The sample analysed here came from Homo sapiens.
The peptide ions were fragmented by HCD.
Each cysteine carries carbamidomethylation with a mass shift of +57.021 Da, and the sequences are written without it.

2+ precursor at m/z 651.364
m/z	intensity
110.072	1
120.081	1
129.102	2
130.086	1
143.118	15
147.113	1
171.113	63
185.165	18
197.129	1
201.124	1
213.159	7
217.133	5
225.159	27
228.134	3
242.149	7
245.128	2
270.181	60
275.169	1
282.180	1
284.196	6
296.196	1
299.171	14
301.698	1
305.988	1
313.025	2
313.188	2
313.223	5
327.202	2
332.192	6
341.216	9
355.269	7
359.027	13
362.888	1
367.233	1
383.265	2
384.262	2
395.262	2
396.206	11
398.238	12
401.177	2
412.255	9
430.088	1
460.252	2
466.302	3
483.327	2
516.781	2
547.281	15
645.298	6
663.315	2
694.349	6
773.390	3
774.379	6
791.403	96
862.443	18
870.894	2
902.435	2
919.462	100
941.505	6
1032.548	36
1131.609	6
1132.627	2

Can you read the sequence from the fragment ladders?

At charge 2+, a precursor m/z of 651.364 gives a neutral mass of 1300.713 Da.

Here is the y series, read from the C-terminus and starting from water plus a proton (19.018):
y1 147.113: +128.095 = K
y2 275.169: +128.056 = Q
y3 332.192: +57.023 = G
y4 460.252: +128.060 = Q
y5 547.281: +87.029 = S
y6 694.349: +147.068 = F
y7 791.403: +97.054 = P
y8 862.443: +71.040 = A
y9 919.462: +57.019 = G
y10 1032.548: +113.086 = L/I
y11 1131.609: +99.061 = V
How far from the last y ion to MH+? 170.11 = a gap that may be A + V, or G + L/I (this step gives no order)

Start at 1.007 (a proton) and follow the b series from the N-terminus:
b2 171.113: +170.106 = a gap that may be A + V, or G + L/I (this step gives no order)
b3 270.181: +99.068 = V
b4 383.265: +113.084 = L/I

From these steps alone: [170.106 Da]VLGAPFSQGQK. Any L could be I.

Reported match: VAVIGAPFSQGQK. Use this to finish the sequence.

170.106 Da is VA, whose residues add up to 170.106.
The peptide's calculated mass is 1300.714 Da.

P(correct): 99%
Labelled peaks:
147.113 y1 +K
275.169 y2 +Q
332.192 y3 +G
460.252 y4 +Q
547.281 y5 +S
694.349 y6 +F
791.403 y7 +P
396.206 y7++
862.443 y8 +A
919.462 y9 +G
1032.548 y10 +I
516.781 y10++
1131.609 y11 +V
171.113 b2 +VA
270.181 b3 +V
383.265 b4 +I
129.102 y1-H2O
130.086 y1-NH3
773.390 y7-H2O
774.379 y7-NH3
902.435 y9-NH3
143.118 a2
355.269 a4
185.165 internal VI-CO
213.159 internal VI
217.133 internal PF-CO
242.149 internal IGA
245.128 internal PF
284.196 internal AVI
341.216 internal AVIG
401.177 internal SQGQ
645.298 internal PFSQGQ
120.081 Imm-F